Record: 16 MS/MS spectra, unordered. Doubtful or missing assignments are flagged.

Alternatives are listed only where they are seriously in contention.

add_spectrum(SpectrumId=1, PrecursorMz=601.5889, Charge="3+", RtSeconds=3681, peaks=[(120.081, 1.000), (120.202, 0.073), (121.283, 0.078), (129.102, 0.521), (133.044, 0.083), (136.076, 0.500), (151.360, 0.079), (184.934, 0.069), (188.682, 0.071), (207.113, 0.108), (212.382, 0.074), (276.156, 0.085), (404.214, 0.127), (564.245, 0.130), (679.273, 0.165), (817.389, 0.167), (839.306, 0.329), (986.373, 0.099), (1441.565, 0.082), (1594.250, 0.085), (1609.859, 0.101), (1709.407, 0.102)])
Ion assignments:
imm(F) 120.081
imm(C(cam)) 133.044
imm(Y) 136.076
a2 207.113
y2 276.156
y4 404.214
y5 564.245
y6 679.273
b7 817.389
y7 839.306
y8 986.373
Call: YAKYGSFFC(+57.02)DC(+57.02)GAKE
How sure: 0.90
Precursor error: +0.5 ppm
Termini: one end was not made by the enzyme

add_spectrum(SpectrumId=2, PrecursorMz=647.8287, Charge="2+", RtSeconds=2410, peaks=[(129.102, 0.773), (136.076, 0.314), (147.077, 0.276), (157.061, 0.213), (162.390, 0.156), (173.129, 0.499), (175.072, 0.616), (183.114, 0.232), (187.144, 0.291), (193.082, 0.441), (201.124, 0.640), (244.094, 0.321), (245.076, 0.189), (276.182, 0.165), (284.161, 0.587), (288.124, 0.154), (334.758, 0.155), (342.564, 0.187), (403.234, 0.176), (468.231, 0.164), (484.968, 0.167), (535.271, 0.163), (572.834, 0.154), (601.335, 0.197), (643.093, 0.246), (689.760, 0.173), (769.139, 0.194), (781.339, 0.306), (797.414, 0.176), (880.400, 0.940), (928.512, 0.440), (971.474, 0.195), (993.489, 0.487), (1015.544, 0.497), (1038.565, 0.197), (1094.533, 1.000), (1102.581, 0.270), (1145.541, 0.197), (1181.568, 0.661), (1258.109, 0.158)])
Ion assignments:
a2 173.129
y2-H2O 175.072
b2-H2O 183.114
y2 193.082
b2 201.124
b3-H2O 284.161
y7 781.339
y8 880.400
b8 928.512
y9 993.489
b9 1015.544
y10 1094.533
b10 1102.581
y11 1181.568
Call: LSTLVREESSSS
How sure: 0.99
Precursor error: +1.3 ppm
Termini: one end was not made by the enzyme

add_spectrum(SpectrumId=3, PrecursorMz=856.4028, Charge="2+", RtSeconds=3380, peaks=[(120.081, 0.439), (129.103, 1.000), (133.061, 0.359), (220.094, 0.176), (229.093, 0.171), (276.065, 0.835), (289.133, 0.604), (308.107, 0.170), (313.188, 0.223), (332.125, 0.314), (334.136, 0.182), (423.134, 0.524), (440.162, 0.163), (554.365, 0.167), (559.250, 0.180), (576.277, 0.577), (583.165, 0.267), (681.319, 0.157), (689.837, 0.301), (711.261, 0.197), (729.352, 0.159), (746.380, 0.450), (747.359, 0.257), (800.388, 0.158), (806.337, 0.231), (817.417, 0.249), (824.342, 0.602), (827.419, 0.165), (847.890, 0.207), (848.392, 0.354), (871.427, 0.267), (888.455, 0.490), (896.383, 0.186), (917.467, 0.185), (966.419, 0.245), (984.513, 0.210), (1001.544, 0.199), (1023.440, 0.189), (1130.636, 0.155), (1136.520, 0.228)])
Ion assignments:
imm(F) 120.081
y1 133.061
y2 220.094
internal NN 229.093
b2 276.065
internal C(+57.02)K 289.133
internal C(+57.02)F 308.107
internal IAAG 313.188
y3 334.136
b3 423.134
y5-NH3 559.250
y5 576.277
b4 583.165
b12-NH3 2+ 681.319
b12 2+ 689.837
b5 711.261
y7-NH3 729.352
y7 746.380
y8-NH3 800.388
b6-H2O 806.337
y8 817.417
b6 824.342
prec-NH3 2+ 847.890
prec-NH3 2+ isotope 848.392
y9-NH3 871.427
y9 888.455
b8 966.419
y10-NH3 984.513
y10 1001.544
b9 1023.440
b10 1136.520
Call: DC(+57.02)FC(+57.02)KIAAGIKNNSN
How sure: 0.99
Precursor error: +5.4 ppm
Termini: one end was not made by the enzyme

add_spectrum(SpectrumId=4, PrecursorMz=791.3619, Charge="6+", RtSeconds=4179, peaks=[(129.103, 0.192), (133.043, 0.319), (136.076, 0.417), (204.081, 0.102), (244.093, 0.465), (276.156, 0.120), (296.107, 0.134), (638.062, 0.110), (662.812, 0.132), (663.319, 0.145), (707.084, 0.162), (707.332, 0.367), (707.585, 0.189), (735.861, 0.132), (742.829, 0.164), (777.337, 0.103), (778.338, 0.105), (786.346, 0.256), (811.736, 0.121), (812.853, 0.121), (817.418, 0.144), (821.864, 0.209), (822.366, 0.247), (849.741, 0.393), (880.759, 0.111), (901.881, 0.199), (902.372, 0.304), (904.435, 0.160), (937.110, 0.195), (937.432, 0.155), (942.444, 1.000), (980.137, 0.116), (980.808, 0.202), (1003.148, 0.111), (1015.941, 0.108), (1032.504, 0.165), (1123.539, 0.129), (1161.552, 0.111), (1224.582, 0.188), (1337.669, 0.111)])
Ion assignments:
imm(C(cam)) 133.043
imm(Y) 136.076
y12 2+ 662.812
y12 2+ isotope 663.319
y13 2+ 742.829
y14-H2O 2+ 777.337
y14 2+ 786.346
y15-H2O 2+ 812.853
y7 817.418
y15 2+ 821.864
y15 2+ isotope 822.366
b20 3+ 849.741
y16 2+ 901.881
b22 3+ 942.444
b23 3+ 980.137
y18 2+ 1015.941
y10 1032.504
y11 1161.552
Call: DAC(+57.02)LKGNFRGRRYKC(+57.02)LIC(+57.02)YDYDLC(+57.02)ASC(+57.02)YESGATTTRHTT as its M+3 isotope
How sure: 0.85
Other candidates: DAC(+57.02)LKGN(+0.98)FRGRRYKC(+57.02)LIC(+57.02)YDYDLC(+57.02)ASC(+57.02)YESGATTTRHTT as its M+2 isotope (0.05)

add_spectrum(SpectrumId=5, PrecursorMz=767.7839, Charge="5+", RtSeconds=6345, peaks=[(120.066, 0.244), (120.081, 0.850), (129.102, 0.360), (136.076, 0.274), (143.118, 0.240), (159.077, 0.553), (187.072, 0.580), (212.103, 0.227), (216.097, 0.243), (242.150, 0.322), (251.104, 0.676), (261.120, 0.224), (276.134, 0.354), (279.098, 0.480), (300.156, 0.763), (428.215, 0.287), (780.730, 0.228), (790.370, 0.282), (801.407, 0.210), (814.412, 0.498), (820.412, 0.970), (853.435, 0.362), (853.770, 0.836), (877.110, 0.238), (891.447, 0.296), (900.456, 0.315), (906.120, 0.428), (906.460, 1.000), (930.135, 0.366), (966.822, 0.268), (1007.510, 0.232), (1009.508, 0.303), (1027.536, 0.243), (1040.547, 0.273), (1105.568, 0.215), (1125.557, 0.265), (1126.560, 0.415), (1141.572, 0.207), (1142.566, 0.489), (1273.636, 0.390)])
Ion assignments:
y1 120.066
imm(F) 120.081
a2 159.077
b2 187.072
internal TN 216.097
internal IQ 242.150
y2 251.104
internal FQ 276.134
b3 300.156
b4 428.215
b7 790.370
y22 3+ 801.407
y23 3+ 820.412
y24 3+ 853.435
y24 3+ isotope 853.770
y25 3+ 877.110
y26 3+ 906.120
y8 906.460
y9 1007.510
b29 3+ 1009.508
y20-H2O 2+ 1105.568
y10-H2O 1126.560
Call: DAIQTNFQQASAVGSSSRAQQALSELHTVEKAVEMT as its M+2 isotope
How sure: 0.85

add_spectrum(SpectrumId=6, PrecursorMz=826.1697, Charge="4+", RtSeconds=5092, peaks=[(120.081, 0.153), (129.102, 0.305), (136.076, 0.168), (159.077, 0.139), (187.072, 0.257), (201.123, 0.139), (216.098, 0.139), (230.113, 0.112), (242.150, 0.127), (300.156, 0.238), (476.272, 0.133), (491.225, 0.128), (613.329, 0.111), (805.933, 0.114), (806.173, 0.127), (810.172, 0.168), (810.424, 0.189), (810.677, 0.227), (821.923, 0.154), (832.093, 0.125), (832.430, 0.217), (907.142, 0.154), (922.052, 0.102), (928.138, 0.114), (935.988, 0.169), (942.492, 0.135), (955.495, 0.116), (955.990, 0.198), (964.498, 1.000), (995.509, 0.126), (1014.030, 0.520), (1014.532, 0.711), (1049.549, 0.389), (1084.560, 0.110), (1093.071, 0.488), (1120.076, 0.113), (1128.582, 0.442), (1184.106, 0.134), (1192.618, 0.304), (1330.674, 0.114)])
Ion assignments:
imm(F) 120.081
y1-H2O 129.102
a2 159.077
b2 187.072
internal LS 201.123
internal TN 216.098
internal QT 230.113
internal IQ 242.150
b3 300.156
y4 476.272
internal QTNF 491.225
y5 613.329
y17 2+ 935.988
y8 942.492
y18-H2O 2+ 955.495
y18-NH3 2+ 955.990
y18 2+ 964.498
y19 2+ 1014.030
y19 2+ isotope 1014.532
y20 2+ 1049.549
y21-NH3 2+ 1084.560
y21 2+ 1093.071
y22-NH3 2+ 1120.076
y22 2+ 1128.582
y23-NH3 2+ 1184.106
y23 2+ 1192.618
Call: DAIQTNFQQASAVGSSSRAQQALSELHTVEK
How sure: 0.90
Precursor error: +4.9 ppm
Termini: one end was not made by the enzyme

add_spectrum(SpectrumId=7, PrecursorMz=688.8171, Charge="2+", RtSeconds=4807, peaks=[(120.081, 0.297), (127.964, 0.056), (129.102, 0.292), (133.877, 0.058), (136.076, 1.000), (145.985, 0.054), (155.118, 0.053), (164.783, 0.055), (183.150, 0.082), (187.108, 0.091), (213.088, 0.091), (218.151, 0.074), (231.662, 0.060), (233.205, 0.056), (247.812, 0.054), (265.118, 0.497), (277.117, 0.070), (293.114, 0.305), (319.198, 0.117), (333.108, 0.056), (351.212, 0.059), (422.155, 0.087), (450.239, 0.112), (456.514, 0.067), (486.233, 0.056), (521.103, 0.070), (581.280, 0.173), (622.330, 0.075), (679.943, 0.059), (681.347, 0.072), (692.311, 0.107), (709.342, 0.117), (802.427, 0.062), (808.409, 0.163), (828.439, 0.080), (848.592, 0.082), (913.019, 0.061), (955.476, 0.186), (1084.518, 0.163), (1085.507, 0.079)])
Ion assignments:
imm(F) 120.081
y1-H2O 129.102
imm(Y) 136.076
y2 218.151
a2 265.118
internal EF 277.117
b2 293.114
y3 319.198
b3 422.155
y4 450.239
y5 581.280
y6-NH3 692.311
y6 709.342
y7 808.409
y8 955.476
y9 1084.518
Call: YEEFVQMMTAK
How sure: 0.99
Precursor error: +3.2 ppm
Termini: one end was not made by the enzyme

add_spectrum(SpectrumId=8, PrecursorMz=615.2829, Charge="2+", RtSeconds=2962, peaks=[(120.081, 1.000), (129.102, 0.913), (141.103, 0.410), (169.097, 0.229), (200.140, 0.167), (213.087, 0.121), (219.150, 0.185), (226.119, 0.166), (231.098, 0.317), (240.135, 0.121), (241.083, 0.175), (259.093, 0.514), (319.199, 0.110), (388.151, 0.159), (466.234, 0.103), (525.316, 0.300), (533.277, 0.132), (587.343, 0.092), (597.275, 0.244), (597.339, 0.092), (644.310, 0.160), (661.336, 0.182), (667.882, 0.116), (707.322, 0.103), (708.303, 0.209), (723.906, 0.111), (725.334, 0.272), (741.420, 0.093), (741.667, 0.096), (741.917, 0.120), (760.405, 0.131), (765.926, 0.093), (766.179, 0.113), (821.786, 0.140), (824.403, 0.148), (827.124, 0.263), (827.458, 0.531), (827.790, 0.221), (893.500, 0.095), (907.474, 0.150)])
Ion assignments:
imm(F) 120.081
y1-H2O 129.102
y2-H2O 200.140
a2 231.098
b2-H2O 241.083
b2 259.093
y3 319.199
b3-H2O 388.151
y4 466.234
y5-CH4SO 533.277
y5 597.275
y6-CH4SO 661.336
y6-H2O 707.322
y6-NH3 708.303
y6 725.334
y7-CH4SO 760.405
y7 824.403
y8-CH4SO 907.474
Call: EEFVQMM(+15.99)TAK
How sure: 0.95
Precursor error: +3.6 ppm
Termini: one end was not made by the enzyme

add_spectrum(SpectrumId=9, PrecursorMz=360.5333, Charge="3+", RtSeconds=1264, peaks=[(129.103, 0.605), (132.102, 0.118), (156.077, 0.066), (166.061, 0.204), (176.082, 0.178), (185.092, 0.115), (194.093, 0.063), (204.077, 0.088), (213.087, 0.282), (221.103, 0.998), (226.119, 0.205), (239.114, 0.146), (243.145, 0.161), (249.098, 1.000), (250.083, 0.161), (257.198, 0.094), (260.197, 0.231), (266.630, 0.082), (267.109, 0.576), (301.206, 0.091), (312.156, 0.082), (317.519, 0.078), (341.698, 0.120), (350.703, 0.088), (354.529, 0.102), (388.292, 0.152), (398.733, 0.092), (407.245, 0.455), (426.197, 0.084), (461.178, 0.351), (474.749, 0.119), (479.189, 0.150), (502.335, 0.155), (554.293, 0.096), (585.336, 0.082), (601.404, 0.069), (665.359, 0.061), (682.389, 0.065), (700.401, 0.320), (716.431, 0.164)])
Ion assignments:
y1 132.102
internal PD-CO 185.092
internal PD 213.087
a2 239.114
internal NK 243.145
b2-H2O 249.098
internal KK 257.198
y2 260.197
b2 267.109
y5 2+ 301.206
internal PDV 312.156
y8 3+ 317.519
prec-H2O 3+ 354.529
y3 388.292
y7-NH3 2+ 398.733
y7 2+ 407.245
internal PDVN 426.197
b4-H2O 461.178
b8 2+ 474.749
b4 479.189
y4 502.335
internal PDVNK 554.293
y5 601.404
internal PDVNKK 682.389
y6 716.431
Call: EHPDVNKKI
How sure: 0.99
Precursor error: +0.9 ppm
Termini: one end was not made by the enzyme

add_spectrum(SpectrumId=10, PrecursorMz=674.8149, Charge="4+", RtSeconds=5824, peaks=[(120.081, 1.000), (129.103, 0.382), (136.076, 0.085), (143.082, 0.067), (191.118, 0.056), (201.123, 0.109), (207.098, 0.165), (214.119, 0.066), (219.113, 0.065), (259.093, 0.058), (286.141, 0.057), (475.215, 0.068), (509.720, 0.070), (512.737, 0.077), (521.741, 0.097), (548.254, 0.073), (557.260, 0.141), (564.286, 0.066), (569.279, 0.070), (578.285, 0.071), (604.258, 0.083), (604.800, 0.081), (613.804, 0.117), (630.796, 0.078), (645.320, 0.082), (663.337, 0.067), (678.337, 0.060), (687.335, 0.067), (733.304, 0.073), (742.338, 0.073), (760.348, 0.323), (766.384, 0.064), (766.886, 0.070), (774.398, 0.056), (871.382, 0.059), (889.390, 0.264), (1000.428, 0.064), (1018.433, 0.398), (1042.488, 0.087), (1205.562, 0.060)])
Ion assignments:
imm(F) 120.081
imm(Y) 136.076
internal AA 143.082
internal FA-CO 191.118
internal SL 201.123
y2 207.098
internal AAA 214.119
internal FA 219.113
internal EE 259.093
b3 286.141
b10 2+ 509.720
b7 645.320
b8-H2O 742.338
b8 760.348
y14 2+ 766.384
y14 2+ isotope 766.886
b9-H2O 871.382
b9 889.390
b10-H2O 1000.428
b10 1018.433
y9 1042.488
y10 1205.562
Call: DGLKGSSDEEFAAALYHFN(+0.98)HSLVTS
How sure: 0.75

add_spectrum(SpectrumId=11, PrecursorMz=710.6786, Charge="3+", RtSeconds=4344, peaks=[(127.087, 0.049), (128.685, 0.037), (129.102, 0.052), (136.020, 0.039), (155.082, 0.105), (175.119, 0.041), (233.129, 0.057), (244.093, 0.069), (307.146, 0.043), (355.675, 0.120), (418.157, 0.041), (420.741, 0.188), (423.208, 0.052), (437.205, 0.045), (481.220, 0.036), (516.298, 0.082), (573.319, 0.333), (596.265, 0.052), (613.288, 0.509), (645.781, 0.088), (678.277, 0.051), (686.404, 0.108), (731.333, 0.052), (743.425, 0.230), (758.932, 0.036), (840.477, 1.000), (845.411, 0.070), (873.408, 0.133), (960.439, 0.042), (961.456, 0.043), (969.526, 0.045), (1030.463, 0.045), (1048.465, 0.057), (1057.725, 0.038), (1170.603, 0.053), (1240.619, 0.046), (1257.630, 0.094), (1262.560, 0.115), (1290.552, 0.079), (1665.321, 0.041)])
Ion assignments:
internal PG-CO 127.087
internal PG 155.082
y1 175.119
internal NE 244.093
b6 2+ 307.146
b7 2+ 355.675
internal SSNE 418.157
y8 2+ 420.741
b8 2+ 437.205
y4 516.298
y5 573.319
b6-NH3 596.265
b6 613.288
b12 2+ 645.781
internal PYSSNE 678.277
y6 686.404
y7 743.425
y8 840.477
a8 845.411
b8 873.408
b9 960.439
y9 969.526
y11 1170.603
y12 1257.630
a12 1262.560
b12 1290.552
Call: GRMPGNPYSSNEPGIGPLMR
How sure: 0.99
Precursor error: -0.3 ppm
Termini: one end was not made by the enzyme

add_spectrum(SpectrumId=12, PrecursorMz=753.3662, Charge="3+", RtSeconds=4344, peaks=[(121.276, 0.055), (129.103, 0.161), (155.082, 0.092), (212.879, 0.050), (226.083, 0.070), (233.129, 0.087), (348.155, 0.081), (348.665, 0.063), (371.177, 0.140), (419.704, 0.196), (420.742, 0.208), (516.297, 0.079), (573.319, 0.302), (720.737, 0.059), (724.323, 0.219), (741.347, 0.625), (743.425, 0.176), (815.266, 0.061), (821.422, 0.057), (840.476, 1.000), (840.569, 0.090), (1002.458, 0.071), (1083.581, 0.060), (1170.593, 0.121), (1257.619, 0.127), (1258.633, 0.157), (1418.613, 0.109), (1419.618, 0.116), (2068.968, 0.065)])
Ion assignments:
internal PG 155.082
internal PYS 348.155
b7 2+ 371.177
b8 2+ 419.704
y8 2+ 420.742
y4 516.297
y5 573.319
b7-NH3 724.323
b7 741.347
y7 743.425
y8 840.476
y11 1170.593
y12 1257.619
y12 isotope 1258.633
b13 1418.613
b13 isotope 1419.618
Call: QGRMPGNPYSSNEPGIGPLMR
How sure: 0.90
Precursor error: +1.6 ppm
Termini: one end was not made by the enzyme

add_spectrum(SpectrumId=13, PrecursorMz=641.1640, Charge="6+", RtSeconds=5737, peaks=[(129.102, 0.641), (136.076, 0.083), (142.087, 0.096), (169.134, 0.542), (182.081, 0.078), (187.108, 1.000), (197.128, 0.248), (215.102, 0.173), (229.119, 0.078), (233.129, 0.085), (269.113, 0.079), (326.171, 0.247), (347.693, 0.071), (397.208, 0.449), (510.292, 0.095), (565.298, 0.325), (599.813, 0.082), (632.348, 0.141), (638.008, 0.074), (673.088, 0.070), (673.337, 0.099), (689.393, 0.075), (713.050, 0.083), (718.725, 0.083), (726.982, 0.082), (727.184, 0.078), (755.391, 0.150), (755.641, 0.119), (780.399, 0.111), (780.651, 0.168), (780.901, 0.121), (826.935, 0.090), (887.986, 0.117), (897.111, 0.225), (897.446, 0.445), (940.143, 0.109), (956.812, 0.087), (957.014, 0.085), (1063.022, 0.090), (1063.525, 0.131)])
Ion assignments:
imm(Y) 136.076
y1 182.081
a2 187.108
b2 215.102
y2 269.113
internal PVE 326.171
internal PVEA 397.208
internal PVEAL 510.292
y5 565.298
y10 2+ 632.348
y16 3+ 638.008
y18 3+ 718.725
y15 2+ 887.986
y22 3+ 897.111
y22 3+ isotope 897.446
Call: DVPVEALTTVKPYC(+57.02)N(+0.98)EIHAQAQLWLKRDPKASY
How sure: 0.55
Other candidates: DVPVEALTTVKPYC(+57.02)NEIHAQAQLWLKRDPKASY as its M+1 isotope (0.10)

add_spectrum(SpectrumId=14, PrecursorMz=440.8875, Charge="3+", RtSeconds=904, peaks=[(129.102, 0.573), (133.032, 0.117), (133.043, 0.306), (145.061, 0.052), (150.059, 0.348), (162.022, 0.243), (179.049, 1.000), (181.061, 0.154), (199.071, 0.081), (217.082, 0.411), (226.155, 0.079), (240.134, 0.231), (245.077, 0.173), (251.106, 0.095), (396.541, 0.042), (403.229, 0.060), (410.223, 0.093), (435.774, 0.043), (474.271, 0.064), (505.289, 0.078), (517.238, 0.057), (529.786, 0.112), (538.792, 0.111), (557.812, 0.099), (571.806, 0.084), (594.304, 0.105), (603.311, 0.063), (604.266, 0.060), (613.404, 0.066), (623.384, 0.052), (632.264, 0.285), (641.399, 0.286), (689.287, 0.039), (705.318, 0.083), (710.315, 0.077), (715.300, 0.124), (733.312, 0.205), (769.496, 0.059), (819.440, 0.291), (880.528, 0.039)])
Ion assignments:
imm(C(cam)) 133.043
y1 179.049
a2 217.082
b2 245.077
y7 2+ 410.223
y8 2+ 474.271
y9-H2O 2+ 529.786
y9 2+ 538.792
b10 2+ 571.806
y10-H2O 2+ 594.304
y10 2+ 603.311
internal PKKSSL 641.399
y7 819.440
Call: DEEKPKKSSLC(+57.02)
How sure: 0.99
Precursor error: +1.2 ppm
Termini: one end was not made by the enzyme

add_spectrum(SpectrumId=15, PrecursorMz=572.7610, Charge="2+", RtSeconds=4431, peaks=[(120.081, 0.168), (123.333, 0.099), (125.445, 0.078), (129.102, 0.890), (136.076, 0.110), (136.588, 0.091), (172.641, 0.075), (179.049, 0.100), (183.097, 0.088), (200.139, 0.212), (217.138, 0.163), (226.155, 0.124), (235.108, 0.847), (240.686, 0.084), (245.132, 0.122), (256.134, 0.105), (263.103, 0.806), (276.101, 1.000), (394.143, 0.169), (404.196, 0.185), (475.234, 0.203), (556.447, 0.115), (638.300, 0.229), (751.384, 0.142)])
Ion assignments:
imm(F) 120.081
imm(Y) 136.076
y1 179.049
internal AK 200.139
internal ML-CO 217.138
internal KP 226.155
a2 235.108
internal ML 245.132
b2 263.103
y2 276.101
b3 394.143
y3 404.196
y4 475.234
y5 638.300
y6 751.384
Call: DFMLYAKPC(+57.02)
How sure: 0.99
Precursor error: -1.6 ppm
Termini: one end was not made by the enzyme

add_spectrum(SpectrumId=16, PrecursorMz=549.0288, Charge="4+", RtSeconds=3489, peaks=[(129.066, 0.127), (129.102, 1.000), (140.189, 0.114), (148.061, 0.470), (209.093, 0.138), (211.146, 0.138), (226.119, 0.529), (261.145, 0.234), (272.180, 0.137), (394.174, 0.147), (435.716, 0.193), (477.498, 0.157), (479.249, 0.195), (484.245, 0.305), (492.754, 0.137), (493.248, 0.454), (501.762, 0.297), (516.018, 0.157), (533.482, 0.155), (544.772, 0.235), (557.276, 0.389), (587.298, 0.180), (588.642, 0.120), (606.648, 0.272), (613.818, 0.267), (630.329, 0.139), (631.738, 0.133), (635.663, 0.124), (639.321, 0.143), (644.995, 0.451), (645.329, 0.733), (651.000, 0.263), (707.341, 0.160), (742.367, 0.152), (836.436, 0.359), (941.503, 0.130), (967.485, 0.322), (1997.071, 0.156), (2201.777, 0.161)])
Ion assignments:
y1 148.061
b2-H2O 226.119
y2 261.145
y8 2+ 484.245
b8 2+ 493.248
prec-NH3 4+ 544.772
b9 2+ 557.276
y14 3+ 588.642
b10 2+ 613.818
b16 3+ 644.995
b16 3+ isotope 645.329
y7 836.436
y8 967.485
Call: DKADRVYHQLMGHRPQLE
How sure: 0.85
Precursor error: -2.2 ppm
Termini: one end was not made by the enzyme

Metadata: The protease here was Asp-N. Mass spectrometer Orbitrap Exploris 480, fragmentation HCD.